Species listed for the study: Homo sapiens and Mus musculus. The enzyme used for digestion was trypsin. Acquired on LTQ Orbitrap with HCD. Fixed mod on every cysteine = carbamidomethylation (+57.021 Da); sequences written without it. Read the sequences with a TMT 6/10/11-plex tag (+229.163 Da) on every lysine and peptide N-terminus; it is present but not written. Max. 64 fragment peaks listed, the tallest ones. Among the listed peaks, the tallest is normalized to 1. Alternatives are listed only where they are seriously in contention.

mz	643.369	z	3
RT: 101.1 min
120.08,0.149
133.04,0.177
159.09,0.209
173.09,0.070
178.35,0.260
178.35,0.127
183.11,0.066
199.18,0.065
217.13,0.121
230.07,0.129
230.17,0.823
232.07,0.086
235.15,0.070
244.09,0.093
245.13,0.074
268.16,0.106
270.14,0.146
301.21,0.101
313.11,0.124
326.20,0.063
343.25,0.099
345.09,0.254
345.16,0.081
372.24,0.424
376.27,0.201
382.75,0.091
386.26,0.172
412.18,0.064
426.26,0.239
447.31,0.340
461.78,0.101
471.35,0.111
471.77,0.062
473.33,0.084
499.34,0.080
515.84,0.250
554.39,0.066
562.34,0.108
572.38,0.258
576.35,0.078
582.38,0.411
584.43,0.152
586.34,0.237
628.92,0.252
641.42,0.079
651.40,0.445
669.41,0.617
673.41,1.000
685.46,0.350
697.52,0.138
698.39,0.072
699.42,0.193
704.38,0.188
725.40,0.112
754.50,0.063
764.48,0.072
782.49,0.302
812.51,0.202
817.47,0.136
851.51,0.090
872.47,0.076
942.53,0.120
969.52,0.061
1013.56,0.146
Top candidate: LNEILFPFYDAK (confident)
Elemental formula: C88[13C]8H144N16[15N]2O23
Calculated mass: 1927.0861 Da
Share of listed intensity explained: 22%
Residues whose order the peaks leave open: N2-E3
Marked peaks: {"Imm-F": 120.08, "intact tag": 230.17, "b1": 343.25, "y1": 376.27, "y2": 447.31, "y3": 562.34, "b3": 586.34, "b4": 699.42, "y4": 725.40, "b5": 812.51, "y5": 872.47, "y6": 969.52}